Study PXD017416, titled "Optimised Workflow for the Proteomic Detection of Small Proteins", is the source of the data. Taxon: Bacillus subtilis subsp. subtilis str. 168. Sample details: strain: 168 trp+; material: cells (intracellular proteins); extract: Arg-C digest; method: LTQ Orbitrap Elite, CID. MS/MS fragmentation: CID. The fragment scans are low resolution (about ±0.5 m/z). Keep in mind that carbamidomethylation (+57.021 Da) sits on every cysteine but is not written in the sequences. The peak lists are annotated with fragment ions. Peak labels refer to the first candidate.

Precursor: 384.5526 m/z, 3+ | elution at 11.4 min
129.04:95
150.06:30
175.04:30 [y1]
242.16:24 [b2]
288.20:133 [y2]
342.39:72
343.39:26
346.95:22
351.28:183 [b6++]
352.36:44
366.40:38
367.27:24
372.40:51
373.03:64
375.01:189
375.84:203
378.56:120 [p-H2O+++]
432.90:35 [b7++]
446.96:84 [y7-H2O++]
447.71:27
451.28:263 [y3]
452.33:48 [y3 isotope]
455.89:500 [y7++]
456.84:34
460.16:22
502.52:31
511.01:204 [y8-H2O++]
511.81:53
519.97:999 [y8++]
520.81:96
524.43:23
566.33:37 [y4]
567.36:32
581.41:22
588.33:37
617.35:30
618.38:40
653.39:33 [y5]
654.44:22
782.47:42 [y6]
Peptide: IKKESDYLR (99%)
Mods: none
Formula: C51H86N14O16
Error: +1.2 ppm
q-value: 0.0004
Measured neutral mass: 1150.636 Da
Order not shown by the fragments: none